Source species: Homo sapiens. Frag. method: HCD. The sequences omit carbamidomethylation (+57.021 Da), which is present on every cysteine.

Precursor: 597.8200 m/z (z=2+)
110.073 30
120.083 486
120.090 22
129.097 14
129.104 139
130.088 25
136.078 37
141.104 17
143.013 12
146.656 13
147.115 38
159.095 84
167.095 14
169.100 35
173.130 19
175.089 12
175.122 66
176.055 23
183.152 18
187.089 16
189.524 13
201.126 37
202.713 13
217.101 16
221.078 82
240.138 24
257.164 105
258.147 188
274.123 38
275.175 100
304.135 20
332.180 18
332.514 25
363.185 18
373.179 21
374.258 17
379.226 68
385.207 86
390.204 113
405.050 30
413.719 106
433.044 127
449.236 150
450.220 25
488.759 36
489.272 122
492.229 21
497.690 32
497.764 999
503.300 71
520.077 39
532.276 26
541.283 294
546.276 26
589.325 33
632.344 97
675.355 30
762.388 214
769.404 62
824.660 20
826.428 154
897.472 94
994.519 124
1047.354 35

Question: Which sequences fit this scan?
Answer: LSPAGHEEAKR
Probability: 0.99

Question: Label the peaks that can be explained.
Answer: imm. H = 110.07; int. PA-CO = 141.10; int. PA = 169.10; a2 = 173.13; y1 = 175.12; b2 = 201.13; int. PAGH = 363.19; y3 = 374.26; y6²⁺ = 385.21; y7²⁺ = 413.72; y8²⁺ = 449.24; y9-H2O²⁺ = 488.76; int. PAGHE = 492.23; y9²⁺ = 497.76; y4 = 503.30; y10-H2O²⁺ = 532.28; y10²⁺ = 541.28; y5 = 632.34; y6 = 769.40; y7 = 826.43; y8 = 897.47; y9 = 994.52

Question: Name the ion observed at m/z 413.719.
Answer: The signal at m/z 413.719 corresponds to y7²⁺, namely the last 7 residues (GHEEAKR), charge 2+.

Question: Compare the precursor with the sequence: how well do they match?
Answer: Theoretical m/z 597.8149; mass error +8.5 ppm.

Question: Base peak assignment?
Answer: The ion observed at m/z 497.764 is y9²⁺. It represents the last 9 residues (PAGHEEAKR), charge 2+.